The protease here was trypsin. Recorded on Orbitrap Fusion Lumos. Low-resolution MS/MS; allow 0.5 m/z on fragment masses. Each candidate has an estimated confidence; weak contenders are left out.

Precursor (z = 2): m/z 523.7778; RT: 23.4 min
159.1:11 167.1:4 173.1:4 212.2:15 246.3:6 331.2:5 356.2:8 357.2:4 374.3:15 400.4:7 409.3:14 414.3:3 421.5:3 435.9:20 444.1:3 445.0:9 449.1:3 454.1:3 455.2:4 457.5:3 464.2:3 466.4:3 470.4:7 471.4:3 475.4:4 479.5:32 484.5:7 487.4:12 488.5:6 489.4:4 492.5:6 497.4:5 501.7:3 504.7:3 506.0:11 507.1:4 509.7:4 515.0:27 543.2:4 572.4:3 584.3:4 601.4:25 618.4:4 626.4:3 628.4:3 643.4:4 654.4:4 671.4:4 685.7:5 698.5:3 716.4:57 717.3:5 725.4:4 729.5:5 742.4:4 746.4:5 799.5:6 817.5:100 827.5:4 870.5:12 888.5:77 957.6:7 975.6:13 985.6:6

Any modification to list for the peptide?
None to report.

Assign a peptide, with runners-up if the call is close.
ASATDNIQVK
Estimated probability: 99%

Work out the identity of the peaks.
159.1 = b2; 212.2 = b3-H2O; 246.3 = y2; 331.2 = b4; 356.2 = y3-H2O; 374.3 = y3; 409.3 = y7++; 435.9 = y8-H2O++; 445.0 = y8++; 470.4 = y4-NH3; 479.5 = y9-H2O++; 487.4 = y4; 515.0 = p-H2O++; 543.2 = b6-NH3; 601.4 = y5; 698.5 = y6-H2O; 716.4 = y6; 717.3 = y6 iso1; 799.5 = y7-H2O; 817.5 = y7; 870.5 = y8-H2O; 888.5 = y8; 957.6 = y9-H2O; 975.6 = y9

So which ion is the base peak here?
The ion y7 gives the peak at m/z 817.5; it corresponds to the last 7 residues (TDNIQVK), charge 1+.

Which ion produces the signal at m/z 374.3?
m/z 374.3, ion y3, the last 3 residues (QVK), charge 1+.